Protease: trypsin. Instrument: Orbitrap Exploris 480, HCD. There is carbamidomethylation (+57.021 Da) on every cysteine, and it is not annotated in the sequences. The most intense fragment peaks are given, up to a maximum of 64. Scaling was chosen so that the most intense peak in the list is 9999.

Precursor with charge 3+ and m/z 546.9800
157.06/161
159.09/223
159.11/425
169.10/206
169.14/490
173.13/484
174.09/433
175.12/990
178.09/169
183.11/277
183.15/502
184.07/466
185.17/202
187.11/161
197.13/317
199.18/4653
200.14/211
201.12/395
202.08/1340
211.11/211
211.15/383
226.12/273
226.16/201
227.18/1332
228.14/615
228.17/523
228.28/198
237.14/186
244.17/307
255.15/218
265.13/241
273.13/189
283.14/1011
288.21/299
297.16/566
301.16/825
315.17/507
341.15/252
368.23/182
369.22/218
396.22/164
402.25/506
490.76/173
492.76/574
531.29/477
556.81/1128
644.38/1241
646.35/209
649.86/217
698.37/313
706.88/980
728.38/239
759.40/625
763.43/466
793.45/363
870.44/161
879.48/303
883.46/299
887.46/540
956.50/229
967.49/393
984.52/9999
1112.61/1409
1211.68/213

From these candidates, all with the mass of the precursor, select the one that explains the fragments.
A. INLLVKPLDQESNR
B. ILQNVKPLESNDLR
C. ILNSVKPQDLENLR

Answer: C (ILNSVKPQDLENLR). The b and y ion matches total 4 for A, 5 for B and 16 for C.

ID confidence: 99%
Peak labels: y8+ (984.52), a2+ (199.18), y9+ (1112.61), internal NS (202.08), b2+ (227.18), y5+ (644.38), y9++ (556.81), y1+ (175.12), y12++ (706.88), y6+ (759.40), internal LN (228.14), y8++ (492.76), internal LNS-H2O (297.16), y7+ (887.46), internal VK (228.17), internal LNS (315.17), y3+ (402.25), y4+ (531.29), internal NS-H2O (184.07), y13++ (763.43), internal NS-CO (174.09), internal SV-CO (159.11), y8-NH3+ (967.49), y12-NH3++ (698.37), y2+ (288.21), internal PQ (226.12), internal PQD (341.15), y11++ (649.86), y10+ (1211.68), internal LN-CO (200.14), internal SV-H2O (169.10), internal KP (226.16), y7-NH3+ (870.44), internal SV (187.11)